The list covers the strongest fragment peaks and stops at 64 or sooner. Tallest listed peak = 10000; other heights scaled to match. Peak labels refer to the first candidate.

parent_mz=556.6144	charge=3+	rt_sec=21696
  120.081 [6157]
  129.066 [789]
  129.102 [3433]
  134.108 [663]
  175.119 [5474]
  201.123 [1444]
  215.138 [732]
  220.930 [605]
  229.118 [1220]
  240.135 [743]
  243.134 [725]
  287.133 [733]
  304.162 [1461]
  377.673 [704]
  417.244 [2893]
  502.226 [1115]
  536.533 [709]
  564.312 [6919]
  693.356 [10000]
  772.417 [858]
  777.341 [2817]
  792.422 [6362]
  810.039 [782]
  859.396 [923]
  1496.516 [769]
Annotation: y1 +R 175.119, y2 +E 304.162, y3 +I 417.244, y4 +F 564.312, y5 +E 693.356, y6 +V 792.422, b6 777.341, y2-17 287.133, b2-18 240.135, b4-18 502.226, b7-17 859.396, internal-VE-28 201.123, internal-IE-28 215.138, internal-VE 229.118, internal-IE 243.134, imm F 120.081
Proposed peptides:
1) EKDFEQVVEFIER 99%
Elemental formula: C75H114N18O25 | Theoretical neutral mass: 1666.8203 Da | Explained intensity: 84% | Backbone bonds with an ion: 7 of 12 | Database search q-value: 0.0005 | Source protein: glycine hydroxymethyltransferase (TRIADDRAFT_53932, B3RMF1) | Residues: 467-479 | Measured neutral mass: 1666.821 Da

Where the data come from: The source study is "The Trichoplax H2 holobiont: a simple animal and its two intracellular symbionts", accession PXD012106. The sample is from Trichoplax sp. H2. Sample conditions: material: whole animals. Protease used: trypsin. Which instrument and fragmentation? Q Exactive and HCD.